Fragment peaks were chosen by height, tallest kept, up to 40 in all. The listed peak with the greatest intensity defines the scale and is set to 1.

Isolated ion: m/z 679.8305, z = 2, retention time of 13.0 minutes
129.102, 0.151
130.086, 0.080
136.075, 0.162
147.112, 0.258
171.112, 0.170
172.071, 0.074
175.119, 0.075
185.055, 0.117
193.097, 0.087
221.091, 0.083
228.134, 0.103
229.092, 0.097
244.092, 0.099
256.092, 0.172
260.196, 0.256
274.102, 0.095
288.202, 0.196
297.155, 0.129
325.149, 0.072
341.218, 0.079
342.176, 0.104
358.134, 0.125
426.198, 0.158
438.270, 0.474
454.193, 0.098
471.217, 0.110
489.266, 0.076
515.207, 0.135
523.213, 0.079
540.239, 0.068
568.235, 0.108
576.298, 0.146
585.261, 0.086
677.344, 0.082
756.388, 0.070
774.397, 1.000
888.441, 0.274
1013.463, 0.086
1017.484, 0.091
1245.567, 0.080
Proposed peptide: LGGNENPTSNDLK - 99%
PTMs: none
Chemical formula: C55H91N17O23
Theoretical neutral mass: 1357.6474 Da
Mass error: -0.7 ppm
Intensity explained: 66%
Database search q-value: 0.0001
Peak assignments:
129.102, 0.151 y1-H2O
130.086, 0.080 y1-NH3
136.075, 0.162 ?
147.112, 0.258 y1
171.112, 0.170 b2
172.071, 0.074 GN internal
175.119, 0.075 ?
185.055, 0.117 ?
193.097, 0.087 ?
221.091, 0.083 ?
228.134, 0.103 b3
229.092, 0.097 GGN internal
244.092, 0.099 NE internal
256.092, 0.172 ?
260.196, 0.256 y2
274.102, 0.095 ?
288.202, 0.196 ?
297.155, 0.129 ?
325.149, 0.072 b4-NH3
341.218, 0.079 ?
342.176, 0.104 b4
358.134, 0.125 NEN internal
426.198, 0.158 ?
438.270, 0.474 ?
454.193, 0.098 b5-NH3
471.217, 0.110 b5
489.266, 0.076 y4
515.207, 0.135 PTSND internal
523.213, 0.079 ?
540.239, 0.068 ?
568.235, 0.108 b6-NH3
576.298, 0.146 y5
585.261, 0.086 b6
677.344, 0.082 y6
756.388, 0.070 y7-H2O
774.397, 1.000 y7
888.441, 0.274 y8
1013.463, 0.086 ?
1017.484, 0.091 y9
1245.567, 0.080 y12

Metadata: The sample derives from Arabidopsis thaliana. Recorded for this sample: material: anthers; time: flower stage 12-15; genotype: QQS overexpression (35S:QQS-Flag); extract: anti-FLAG immunoprecipitation. Protease for the digest: trypsin. Mass spectrometer LTQ, fragmentation HCD.